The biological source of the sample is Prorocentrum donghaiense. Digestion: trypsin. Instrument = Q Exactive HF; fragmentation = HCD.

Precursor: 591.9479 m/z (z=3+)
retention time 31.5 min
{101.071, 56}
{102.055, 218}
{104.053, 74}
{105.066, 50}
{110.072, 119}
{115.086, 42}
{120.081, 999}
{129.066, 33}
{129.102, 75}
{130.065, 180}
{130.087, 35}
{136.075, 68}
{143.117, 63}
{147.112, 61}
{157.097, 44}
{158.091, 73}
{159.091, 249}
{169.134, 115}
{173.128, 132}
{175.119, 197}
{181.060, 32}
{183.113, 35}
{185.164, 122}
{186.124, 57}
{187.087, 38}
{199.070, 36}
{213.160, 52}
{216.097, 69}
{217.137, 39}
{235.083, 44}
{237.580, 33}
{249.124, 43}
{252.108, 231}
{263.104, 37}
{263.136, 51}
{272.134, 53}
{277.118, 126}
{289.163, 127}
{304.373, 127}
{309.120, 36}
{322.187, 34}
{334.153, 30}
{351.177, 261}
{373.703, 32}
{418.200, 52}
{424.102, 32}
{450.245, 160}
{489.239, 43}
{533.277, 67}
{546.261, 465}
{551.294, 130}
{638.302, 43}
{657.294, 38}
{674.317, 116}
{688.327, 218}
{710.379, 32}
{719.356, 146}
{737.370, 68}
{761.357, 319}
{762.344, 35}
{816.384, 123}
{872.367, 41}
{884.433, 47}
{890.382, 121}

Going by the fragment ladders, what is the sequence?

The precursor at m/z 591.9479, charge 3+, has a neutral mass of 1772.822 Da.

From a start of water plus a proton (19.018), the y ions read from the C-terminal end:
y1 175.119: +156.101 = R
y2 289.163: +114.044 = N
y3 418.200: +129.037 = E
y4 489.239: +71.039 = A
y5 546.261: +57.022 = G
y6 674.317: +128.056 = Q
y7 761.357: +87.040 = S
y8 890.382: +129.025 = E
From the final y ion to the whole peptide (MH+): 883.45 = an unassigned stretch

From a start of one proton (1.007), the b ions read from the N-terminal end:
b2 252.108: +251.101 = a gap that fits H + N (order open)
b3 351.177: +99.069 = V
b4 450.245: +99.068 = V
b5 551.294: +101.049 = T
b6 737.370: +186.076 = W
b7 884.433: +147.063 = F

These singly charged ions give only part of the sequence: [gap 251.101]VVTWFESQGAENR.

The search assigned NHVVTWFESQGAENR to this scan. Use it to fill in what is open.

251.101 Da is NH, whose residues add up to 251.102.
The peptide's calculated mass is 1772.823 Da.

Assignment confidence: high, 99%
Fragment assignments: 101.071 [immonium Q]; 102.055 [immonium E]; 110.072 [immonium H]; 120.081 [immonium F]; 129.066 [internal GA]; 158.091 [y1-NH3]; 159.091 [immonium W]; 175.119 [y1]; 216.097 [internal SQ]; 235.083 [b2-NH3]; 249.124 [internal FE-CO]; 252.108 [b2]; 272.134 [y2-NH3]; 277.118 [internal FE]; 289.163 [y2]; 334.153 [b3-NH3]; 351.177 [b3]; 418.200 [y3]; 450.245 [b4]; 489.239 [y4]; 533.277 [b5-H2O]; 546.261 [y5]; 551.294 [b5]; 657.294 [y6-NH3]; 674.317 [y6]; 719.356 [b6-H2O]; 737.370 [b6]; 761.357 [y7]; 884.433 [b7]; 890.382 [y8]